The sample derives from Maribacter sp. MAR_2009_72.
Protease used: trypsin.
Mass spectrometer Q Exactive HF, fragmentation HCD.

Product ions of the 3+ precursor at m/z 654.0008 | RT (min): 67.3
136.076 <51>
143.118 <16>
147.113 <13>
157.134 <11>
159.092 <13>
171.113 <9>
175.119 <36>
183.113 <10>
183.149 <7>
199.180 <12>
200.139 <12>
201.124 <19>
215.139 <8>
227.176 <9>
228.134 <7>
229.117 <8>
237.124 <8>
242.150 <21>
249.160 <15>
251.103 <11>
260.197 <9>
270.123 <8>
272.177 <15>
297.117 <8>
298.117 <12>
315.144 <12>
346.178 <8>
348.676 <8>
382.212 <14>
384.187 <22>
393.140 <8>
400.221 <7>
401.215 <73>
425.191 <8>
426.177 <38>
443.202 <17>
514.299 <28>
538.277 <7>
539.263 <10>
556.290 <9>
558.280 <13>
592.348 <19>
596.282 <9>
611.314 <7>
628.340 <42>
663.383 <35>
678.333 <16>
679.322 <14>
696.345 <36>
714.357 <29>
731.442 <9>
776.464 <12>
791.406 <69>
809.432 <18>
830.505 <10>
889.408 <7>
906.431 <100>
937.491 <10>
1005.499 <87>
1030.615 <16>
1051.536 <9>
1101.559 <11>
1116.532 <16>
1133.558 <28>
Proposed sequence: QWQLGTIQVDYNLPER
ID confidence: 0.99
Other candidates: none found
PTMs: none | Chemical formula: C88H134N24O27 | Precursor mass error: -2.3 ppm | Intensity explained: 72% | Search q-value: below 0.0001 | Order not fixed by the main ion series: Q1-W2, G5-T6, P14-E15
Assignments:
y1	175.119
y3	401.215
y4	514.299
y5	628.340
y6	791.406
y7	906.431
y8	1005.499
y9	1133.558
b2	315.144
b3	443.202
b4	556.290
b6	714.357
y3-NH3	384.187
y5-NH3	611.314
y7-NH3	889.408
y9-NH3	1116.532
y9-H2O++	558.280
b2-NH3	298.117
b3-H2O	425.191
b3-NH3	426.177
b4-H2O	538.277
b4-NH3	539.263
b5-NH3	596.282
b6-H2O	696.345
b7-H2O	809.432
b8-H2O	937.491
internal-LG-CO	143.118
internal-LG	171.113
internal-QV-CO	200.139
internal-TI	215.139
internal-QV	228.134
internal-QL	242.150
internal-DYN	393.140
internal-QLGT	400.221
imm Y	136.076
imm W	159.092